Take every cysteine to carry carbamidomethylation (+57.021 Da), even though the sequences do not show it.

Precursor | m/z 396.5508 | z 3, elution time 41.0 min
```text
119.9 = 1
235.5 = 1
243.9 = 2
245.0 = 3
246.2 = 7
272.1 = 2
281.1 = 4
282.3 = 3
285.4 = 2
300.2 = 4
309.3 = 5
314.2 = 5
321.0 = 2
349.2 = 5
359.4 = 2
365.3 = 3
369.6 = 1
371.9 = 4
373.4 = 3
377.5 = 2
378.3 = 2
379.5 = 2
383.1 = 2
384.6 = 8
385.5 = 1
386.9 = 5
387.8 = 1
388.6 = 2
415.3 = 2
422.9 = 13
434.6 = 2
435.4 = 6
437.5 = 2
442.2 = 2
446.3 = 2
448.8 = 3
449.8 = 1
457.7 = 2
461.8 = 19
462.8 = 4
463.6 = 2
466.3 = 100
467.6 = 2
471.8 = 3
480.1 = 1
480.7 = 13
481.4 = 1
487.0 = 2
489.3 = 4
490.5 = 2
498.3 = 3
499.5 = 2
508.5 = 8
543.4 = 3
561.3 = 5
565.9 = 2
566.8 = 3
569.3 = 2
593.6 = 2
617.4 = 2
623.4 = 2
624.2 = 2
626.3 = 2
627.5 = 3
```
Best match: unidentified
Precursor neutral mass: 1186.631 Da

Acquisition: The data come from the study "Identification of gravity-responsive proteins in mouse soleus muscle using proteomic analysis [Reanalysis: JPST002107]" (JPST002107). organism=Mus musculus. Enzyme: trypsin. The instrument was LTQ Orbitrap Elite. Fragment m/z values are accurate only to about 0.5.